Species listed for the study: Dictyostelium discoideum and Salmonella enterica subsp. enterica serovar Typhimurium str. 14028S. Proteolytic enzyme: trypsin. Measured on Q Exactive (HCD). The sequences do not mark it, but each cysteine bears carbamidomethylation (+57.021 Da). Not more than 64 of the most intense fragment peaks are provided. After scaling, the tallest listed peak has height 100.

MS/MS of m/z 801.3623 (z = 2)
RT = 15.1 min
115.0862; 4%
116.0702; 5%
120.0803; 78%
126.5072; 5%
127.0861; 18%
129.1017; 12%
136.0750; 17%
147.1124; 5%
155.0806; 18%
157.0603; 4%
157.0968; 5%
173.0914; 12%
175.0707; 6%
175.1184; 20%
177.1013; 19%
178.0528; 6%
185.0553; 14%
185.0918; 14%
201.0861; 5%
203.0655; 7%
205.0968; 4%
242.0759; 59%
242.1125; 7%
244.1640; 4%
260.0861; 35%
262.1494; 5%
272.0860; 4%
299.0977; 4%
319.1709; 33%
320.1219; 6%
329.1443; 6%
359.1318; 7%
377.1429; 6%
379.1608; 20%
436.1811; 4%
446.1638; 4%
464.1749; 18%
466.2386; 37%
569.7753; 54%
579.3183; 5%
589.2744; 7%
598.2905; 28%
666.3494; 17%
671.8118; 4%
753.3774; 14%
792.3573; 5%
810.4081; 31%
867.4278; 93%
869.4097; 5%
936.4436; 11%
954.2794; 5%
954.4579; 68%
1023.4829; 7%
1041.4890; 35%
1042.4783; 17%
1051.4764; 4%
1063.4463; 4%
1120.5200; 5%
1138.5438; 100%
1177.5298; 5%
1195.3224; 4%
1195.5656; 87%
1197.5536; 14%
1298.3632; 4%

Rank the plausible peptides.
DSGFGPSSGGSSLFGSR
Estimated confidence: high

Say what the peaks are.
120.08 = imm F; 127.09 = internal GP-CO; 155.08 = internal GP; 157.10 = internal PS-CO; 175.07 = a2+; 175.12 = y1+; 177.10 = internal GF-CO; 185.06 = b2-H2O+; 185.09 = internal PS; 203.07 = b2+; 205.10 = internal GF; 242.08 = b3-H2O+; 242.11 = internal GPS; 260.09 = b3+; 262.15 = y2+; 319.17 = y3+; 329.14 = internal GPSS; 436.18 = a5+; 446.16 = b5-H2O+; 464.17 = b5+; 466.24 = y4+; 569.78 = y12++; 579.32 = y5+; 589.27 = y13-H2O++; 598.29 = y13++; 666.35 = y6+; 792.36 = prec-H2O++; 810.41 = y8+; 867.43 = y9+; 936.44 = y10-H2O+; 954.46 = y10+; 1023.48 = y11-H2O+; 1041.49 = y11+; 1138.54 = y12+; 1195.57 = y13+

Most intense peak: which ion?
The peak at m/z 1138.5438 is the ion y12+, which here means the last 12 residues (PSSGGSSLFGSR), charge 1+.

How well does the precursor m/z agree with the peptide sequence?
Compared with the calculated m/z (801.3632), the error amounts to -1.1 ppm.

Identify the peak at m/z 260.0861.
The peak at m/z 260.0861 comes from b3+, that is, the first 3 residues (DSG), charge 1+.